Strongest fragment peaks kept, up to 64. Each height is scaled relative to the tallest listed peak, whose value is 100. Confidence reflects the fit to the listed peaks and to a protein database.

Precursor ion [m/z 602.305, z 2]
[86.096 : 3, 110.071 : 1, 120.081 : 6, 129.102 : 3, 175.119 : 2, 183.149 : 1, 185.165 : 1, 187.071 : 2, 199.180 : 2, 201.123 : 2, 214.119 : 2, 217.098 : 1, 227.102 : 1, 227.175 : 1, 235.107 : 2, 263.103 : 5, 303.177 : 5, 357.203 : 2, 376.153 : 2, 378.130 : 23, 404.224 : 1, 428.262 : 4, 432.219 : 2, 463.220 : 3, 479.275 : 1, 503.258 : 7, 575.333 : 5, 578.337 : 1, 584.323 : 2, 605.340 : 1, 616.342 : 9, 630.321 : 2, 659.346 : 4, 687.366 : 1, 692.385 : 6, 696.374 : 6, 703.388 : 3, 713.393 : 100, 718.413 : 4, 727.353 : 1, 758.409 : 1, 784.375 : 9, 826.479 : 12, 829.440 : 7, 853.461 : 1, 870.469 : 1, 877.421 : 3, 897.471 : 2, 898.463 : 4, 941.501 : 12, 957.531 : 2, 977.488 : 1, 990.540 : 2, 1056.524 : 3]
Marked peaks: 175.119 y1, 303.177 y2, 432.219 y3, 503.258 y4, 616.342 y5, 713.393 y6, 357.203 y6^2+, 826.479 y7, 941.501 y8, 1056.524 y9, 263.103 b2, 378.130 b3, 696.374 y6-17, 235.107 a2, 86.096 imm(L/I), 120.081 imm(F)
Top hit: FDDLPLAEQR (99%)
Modified residues: none
Formula: C53H82N14O18
Monoisotopic mass: 1202.5932 Da
Intensity explained: 68%
Bond coverage: 9 of 9
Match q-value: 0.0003
Taxon: Mus musculus
Neutral mass: 1202.595 Da
Peptide ends: one end was not made by the enzyme
Order taken from the database: none

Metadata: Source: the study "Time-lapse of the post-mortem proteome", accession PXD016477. The material is from Mus musculus. Experimental condition: strain: CBB6F1; material: mandible (dentary); genotype: wild type; treatment: post-mortem at 21 °C; time: 24 h post-mortem. The proteins were cleaved with trypsin. Recorded on Q Exactive.